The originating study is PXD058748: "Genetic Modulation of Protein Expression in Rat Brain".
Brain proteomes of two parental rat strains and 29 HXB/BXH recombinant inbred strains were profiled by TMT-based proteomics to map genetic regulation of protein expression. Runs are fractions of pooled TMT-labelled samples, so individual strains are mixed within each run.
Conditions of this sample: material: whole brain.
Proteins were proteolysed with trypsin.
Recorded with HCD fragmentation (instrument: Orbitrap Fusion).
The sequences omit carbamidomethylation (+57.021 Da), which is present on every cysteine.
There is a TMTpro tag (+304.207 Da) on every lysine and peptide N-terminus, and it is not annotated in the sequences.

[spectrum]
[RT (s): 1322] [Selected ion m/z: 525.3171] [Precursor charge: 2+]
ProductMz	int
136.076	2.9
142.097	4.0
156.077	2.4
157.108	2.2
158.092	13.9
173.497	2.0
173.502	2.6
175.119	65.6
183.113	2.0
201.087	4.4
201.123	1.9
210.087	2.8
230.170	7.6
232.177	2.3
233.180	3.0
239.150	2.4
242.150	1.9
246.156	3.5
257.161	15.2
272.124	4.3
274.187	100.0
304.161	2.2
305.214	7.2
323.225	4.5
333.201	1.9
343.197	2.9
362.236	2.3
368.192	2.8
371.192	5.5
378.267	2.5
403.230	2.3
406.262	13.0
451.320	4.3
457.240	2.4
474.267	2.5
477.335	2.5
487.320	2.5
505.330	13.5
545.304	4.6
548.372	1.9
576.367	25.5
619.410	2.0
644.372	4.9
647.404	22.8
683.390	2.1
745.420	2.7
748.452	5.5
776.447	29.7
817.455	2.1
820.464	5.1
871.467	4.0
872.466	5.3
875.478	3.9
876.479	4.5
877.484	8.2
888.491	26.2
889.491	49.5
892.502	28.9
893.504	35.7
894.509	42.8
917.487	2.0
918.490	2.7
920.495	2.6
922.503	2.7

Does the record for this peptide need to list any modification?
No.

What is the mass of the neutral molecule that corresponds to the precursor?
That works out to 1048.620 Da: (m/z − 1.00728) × 2.

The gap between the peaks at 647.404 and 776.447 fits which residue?
A residue mass of 129.043, that of glutamate (E), matches the observed gap of 129.043.

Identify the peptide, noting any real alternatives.
TVAAEVR, 99%

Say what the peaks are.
{"175.119": "y1", "274.187": "y2", "403.230": "y3", "474.267": "y4", "545.304": "y5", "644.372": "y6", "406.262": "b1", "505.330": "b2", "576.367": "b3", "647.404": "b4", "776.447": "b5", "157.108": "y1-H2O", "158.092": "y1-NH3", "257.161": "y2-NH3", "457.240": "y4-NH3", "487.320": "b2-H2O", "378.267": "a1", "477.335": "a2", "548.372": "a3", "619.410": "a4", "748.452": "a5", "201.087": "internal AE", "242.150": "internal VAA", "272.124": "internal AAE", "371.192": "internal VAAE", "305.214": "whole tag"}

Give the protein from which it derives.
Dedicator of cytokinesis 7 (Dock7, A0A8I6ACL2), residues 14 to 20 (other genes whose proteins hold it: 1).

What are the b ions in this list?
b1, b2, b3, b4 and b5.